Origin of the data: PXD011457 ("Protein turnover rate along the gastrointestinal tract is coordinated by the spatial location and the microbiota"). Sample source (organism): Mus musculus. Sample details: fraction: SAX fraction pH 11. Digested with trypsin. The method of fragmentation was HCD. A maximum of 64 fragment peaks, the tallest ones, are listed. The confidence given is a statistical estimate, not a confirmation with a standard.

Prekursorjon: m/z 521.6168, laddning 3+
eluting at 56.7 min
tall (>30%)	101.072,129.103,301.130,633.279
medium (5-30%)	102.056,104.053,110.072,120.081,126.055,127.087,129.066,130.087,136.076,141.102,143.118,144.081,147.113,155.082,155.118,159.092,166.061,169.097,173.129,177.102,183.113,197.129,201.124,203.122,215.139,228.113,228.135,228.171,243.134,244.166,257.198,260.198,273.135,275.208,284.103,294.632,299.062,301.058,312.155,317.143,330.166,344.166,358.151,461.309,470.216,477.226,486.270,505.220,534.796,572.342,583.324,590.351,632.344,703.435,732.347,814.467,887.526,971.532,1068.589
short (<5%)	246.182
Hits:
* YHGFQVQLESVKK (near certain)
Chemical formula: C72H111N19O20
Mass error: +2.1 ppm
Intensity explained: 56%
Backbone bonds with an ion: 10 of 12
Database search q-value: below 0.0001
Protein: Guanylate cyclase activator 2B (Guca2b, O09051)
Residues: 26-38
Neutral mass: 1561.829 Da
Order not shown by the fragments: Y1-H2, S10-V11
Peak annotations: {"147.113": "y(1)", "275.208": "y(2)", "461.309": "y(4)", "590.351": "y(5)", "703.435": "y(6)", "301.130": "b(2)", "358.151": "b(3)", "505.220": "b(4)", "633.279": "b(5)", "317.143": "b(5) 2+", "732.347": "b(6)", "129.103": "y(1)-H2O", "130.087": "y(1)-NH3", "257.198": "y(2)-H2O", "572.342": "y(5)-H2O", "814.467": "y(7)-NH3", "273.135": "a(2)", "477.226": "a(4)", "312.155": "int. LES-H2O", "330.166": "int. LES", "470.216": "int. HGFQ", "101.072": "imm(Q)", "102.056": "imm(E)", "110.072": "imm(H)", "120.081": "imm(F)", "136.076": "imm(Y)"}